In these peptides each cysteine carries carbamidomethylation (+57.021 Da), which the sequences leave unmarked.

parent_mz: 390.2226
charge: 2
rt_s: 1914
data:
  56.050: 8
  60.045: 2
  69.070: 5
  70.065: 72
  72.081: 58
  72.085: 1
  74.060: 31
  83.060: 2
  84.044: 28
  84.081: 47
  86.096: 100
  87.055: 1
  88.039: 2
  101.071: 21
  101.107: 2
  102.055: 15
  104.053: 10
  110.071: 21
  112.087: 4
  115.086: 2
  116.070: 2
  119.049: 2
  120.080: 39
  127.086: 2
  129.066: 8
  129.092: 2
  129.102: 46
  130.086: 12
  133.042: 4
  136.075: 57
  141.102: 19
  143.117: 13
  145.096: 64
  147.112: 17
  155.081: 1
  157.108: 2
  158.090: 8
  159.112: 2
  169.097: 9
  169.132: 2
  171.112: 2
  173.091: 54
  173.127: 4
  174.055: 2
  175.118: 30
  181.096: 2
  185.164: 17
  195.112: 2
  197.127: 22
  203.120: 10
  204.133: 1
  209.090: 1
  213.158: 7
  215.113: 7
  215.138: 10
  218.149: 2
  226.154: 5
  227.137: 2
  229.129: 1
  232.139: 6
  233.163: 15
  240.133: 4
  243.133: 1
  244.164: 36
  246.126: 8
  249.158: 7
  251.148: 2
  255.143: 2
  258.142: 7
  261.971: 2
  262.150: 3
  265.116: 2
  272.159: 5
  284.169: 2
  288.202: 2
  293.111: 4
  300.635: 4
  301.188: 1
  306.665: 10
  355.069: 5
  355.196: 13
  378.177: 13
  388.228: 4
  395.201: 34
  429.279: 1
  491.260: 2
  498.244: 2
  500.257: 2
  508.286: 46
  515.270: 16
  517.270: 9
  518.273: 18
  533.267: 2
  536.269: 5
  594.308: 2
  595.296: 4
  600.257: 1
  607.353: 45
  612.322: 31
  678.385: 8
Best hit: TAVIYGR
Est. probability: 99%
Modified residues: none; Elemental formula: C35H58N10O10; Monoisotopic mass: 778.4337 Da; Intensity explained: 50%; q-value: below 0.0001; Protein: Transglutaminase-like domain-containing protein (MEDL_2369, A0A8S3PUC9); Measured neutral mass: 778.431 Da; Residues whose order the peaks leave open: none
Ion assignments: 72.081 -> immonium V, 74.060 -> a1, 86.096 -> immonium L/I, 112.087 -> immonium R-NH3, 136.075 -> immonium Y, 143.117 -> internal AV-CO, 145.096 -> a2, 155.081 -> b2-H2O, 157.108 -> y1-H2O, 158.090 -> y1-NH3, 171.112 -> internal AV, 173.091 -> b2, 175.118 -> y1, 185.164 -> internal VI-CO, 213.158 -> internal VI, 215.113 -> y2-NH3, 232.139 -> y2, 244.164 -> a3, 272.159 -> b3, 378.177 -> y3-NH3, 395.201 -> y3, 491.260 -> y4-NH3, 508.286 -> y4, 607.353 -> y5, 678.385 -> y6

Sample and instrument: Source organism: Mytilus edulis. Sample details: material: digestive gland mitochondria; extract: phosphoprotein enrichment; treatment: hypoxia-reoxygenation (10 min anoxia, 15 min reoxygenation). The proteins had been digested by trypsin. Mass spectrometer: Q Exactive.